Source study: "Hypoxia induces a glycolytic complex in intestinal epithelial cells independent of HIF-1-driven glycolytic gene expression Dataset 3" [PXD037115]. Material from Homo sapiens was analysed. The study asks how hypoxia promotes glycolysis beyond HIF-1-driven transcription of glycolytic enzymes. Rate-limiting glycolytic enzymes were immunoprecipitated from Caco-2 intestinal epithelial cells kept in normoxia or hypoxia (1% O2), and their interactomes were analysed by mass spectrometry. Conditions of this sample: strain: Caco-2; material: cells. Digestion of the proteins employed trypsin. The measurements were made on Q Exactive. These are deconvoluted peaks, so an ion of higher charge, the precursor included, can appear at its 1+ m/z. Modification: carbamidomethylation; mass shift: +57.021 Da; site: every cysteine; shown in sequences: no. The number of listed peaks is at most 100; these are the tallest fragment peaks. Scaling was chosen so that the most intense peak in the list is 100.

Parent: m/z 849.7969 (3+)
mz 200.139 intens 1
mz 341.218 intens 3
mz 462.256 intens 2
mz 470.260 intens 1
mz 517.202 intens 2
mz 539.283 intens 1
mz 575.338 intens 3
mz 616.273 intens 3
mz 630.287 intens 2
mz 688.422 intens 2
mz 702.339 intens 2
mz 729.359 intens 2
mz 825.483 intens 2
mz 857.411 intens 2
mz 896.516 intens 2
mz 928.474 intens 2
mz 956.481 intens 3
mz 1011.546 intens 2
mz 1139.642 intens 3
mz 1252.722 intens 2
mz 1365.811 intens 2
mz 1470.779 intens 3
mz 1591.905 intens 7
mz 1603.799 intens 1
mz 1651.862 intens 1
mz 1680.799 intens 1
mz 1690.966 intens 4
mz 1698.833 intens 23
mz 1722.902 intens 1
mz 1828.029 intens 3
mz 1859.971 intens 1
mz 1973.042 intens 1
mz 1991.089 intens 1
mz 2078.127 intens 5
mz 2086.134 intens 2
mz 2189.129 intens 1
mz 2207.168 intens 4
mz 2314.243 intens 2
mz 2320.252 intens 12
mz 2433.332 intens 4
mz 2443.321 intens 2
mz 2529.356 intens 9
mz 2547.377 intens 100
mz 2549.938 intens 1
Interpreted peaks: 462.256 y4, 575.338 y5, 688.422 y6, 825.483 y7, 896.516 y8, 1011.546 y9, 1139.642 y10, 1252.722 y11, 1365.811 y12, 1591.905 y14, 1690.966 y15, 1828.029 y16, 1991.089 y17, 2078.127 y18, 2207.168 y19, 2320.252 y20, 2433.332 y21, 341.218 b3, 470.260 b4, 857.411 b7, 956.481 b8, 1651.862 b14, 1722.902 b15, 1859.971 b16, 1973.042 b17, 2086.134 b18, 2314.243 b20, 539.283 b5-H2O, 702.339 b6-H2O, 200.139 a2, 2547.377 prec, 517.202 ESYH internal
Putative IDs:
1. NLLESYHVPELIKDAHLLVESK (99%)
Calculated monoisotopic mass: 2546.3744 Da